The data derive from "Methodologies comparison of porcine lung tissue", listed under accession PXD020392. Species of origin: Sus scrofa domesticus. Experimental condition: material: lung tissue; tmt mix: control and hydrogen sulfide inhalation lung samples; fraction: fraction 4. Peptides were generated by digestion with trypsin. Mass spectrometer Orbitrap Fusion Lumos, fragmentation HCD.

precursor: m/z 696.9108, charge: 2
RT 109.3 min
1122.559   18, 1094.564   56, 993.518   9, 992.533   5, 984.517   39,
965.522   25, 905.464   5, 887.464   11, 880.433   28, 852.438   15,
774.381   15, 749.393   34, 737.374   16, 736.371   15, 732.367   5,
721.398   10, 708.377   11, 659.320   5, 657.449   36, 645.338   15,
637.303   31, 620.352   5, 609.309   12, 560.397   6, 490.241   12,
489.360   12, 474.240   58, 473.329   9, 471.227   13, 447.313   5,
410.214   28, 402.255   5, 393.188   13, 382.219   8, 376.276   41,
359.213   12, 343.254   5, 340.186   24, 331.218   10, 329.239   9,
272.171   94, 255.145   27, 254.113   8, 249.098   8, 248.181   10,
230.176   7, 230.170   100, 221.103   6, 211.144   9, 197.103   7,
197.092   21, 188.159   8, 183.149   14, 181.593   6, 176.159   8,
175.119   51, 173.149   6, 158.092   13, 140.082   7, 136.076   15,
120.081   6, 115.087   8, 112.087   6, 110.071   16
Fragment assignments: 136.076 imm(Y); 230.170 cleaved tag; 331.218 a(1); 359.213 b(1); 376.276 y(1); 474.240 b(2); 489.360 y(2); 560.397 y(3); 609.309 a(3); 637.303 b(3); 657.449 y(4); 708.377 a(4); 736.371 b(4)
Possible sequences:
  [TMT6plex]-EDYVPALK[TMT6plex] 99%
Mods: a TMT 6/10/11-plex tag on the N-terminus and a TMT 6/10/11-plex tag on K8; Intensity explained: 31%; Bond coverage: 7 of 7; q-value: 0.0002; Residues whose order the peaks leave open: none